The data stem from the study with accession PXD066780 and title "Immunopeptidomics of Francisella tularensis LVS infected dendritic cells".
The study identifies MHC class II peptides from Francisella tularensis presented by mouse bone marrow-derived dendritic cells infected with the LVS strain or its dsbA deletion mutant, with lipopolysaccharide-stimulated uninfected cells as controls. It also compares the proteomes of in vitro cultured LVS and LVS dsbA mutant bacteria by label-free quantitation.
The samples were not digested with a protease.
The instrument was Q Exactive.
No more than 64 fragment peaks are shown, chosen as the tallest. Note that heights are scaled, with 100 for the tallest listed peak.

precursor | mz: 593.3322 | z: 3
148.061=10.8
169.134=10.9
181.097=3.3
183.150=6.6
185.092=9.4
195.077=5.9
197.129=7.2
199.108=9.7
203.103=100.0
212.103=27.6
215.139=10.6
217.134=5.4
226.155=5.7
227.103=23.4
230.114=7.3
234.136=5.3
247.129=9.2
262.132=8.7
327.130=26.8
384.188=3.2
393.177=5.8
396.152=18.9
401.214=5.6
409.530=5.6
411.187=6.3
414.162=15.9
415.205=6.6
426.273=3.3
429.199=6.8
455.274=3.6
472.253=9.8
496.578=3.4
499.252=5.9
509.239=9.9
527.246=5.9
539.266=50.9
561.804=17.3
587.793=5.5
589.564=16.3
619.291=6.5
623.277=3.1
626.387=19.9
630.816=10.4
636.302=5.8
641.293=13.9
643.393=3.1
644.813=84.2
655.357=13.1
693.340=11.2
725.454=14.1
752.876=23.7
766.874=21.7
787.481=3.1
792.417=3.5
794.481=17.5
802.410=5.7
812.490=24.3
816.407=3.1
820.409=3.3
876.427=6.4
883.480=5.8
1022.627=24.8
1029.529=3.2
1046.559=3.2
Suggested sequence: KPTVTVVSPLPNDSINP (confidence 90%)
PTMs: none
Share of listed intensity explained: 20%
Bonds covered: 8 of 16
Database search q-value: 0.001
Source protein: Protein EVI2B (Evi2b, Q8VD58)
Location: 354-370
Fragment assignments: 212.103 = y2-H2O; 226.155 = b2; 230.114 = y2; 426.273 = b4; 455.274 = b9++; 527.246 = y5-H2O; 626.387 = b6; 641.293 = y6-H2O; 725.454 = b7; 794.481 = b8-H2O; 812.490 = b8; 1022.627 = b10